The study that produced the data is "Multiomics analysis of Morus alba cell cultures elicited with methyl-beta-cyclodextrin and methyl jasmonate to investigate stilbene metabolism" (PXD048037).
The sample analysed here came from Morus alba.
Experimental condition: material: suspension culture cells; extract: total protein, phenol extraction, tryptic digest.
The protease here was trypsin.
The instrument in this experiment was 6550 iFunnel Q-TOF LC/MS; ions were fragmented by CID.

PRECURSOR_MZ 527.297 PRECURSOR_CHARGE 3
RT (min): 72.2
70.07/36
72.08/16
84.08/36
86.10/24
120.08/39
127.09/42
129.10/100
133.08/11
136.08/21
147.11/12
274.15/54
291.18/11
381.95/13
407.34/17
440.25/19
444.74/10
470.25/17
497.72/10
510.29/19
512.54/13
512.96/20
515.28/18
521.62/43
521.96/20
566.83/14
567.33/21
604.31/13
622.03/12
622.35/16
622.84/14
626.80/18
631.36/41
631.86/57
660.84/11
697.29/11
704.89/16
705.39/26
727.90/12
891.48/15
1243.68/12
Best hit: K[Carbamyl]FELKPEEYILK
ID confidence: highly likely
Mods: carbamylation on K1
Molecular formula: C75H118N16O21
Bonds covered: 7 of 11
Measured neutral mass: 1578.869 Da
Order taken from the database: P6-I10
Annotated peaks: P immonium at 70.07, K-NH3 immonium at 84.08, L/I immonium at 86.10, F immonium at 120.08, y1-H2O at 129.10, Y immonium at 136.08, y1 at 147.11, a2 at 291.18, y8²⁺ at 510.29, prec-NH3³⁺ at 521.62, y9²⁺ at 566.83, y10-H2O²⁺ at 622.35, y10-NH3²⁺ at 622.84, y10²⁺ at 631.36, y10²⁺ isotope at 631.86, b10²⁺ at 660.84, y11²⁺ at 704.89, y11²⁺ isotope at 705.39, y7 at 891.48, y10-H2O at 1243.68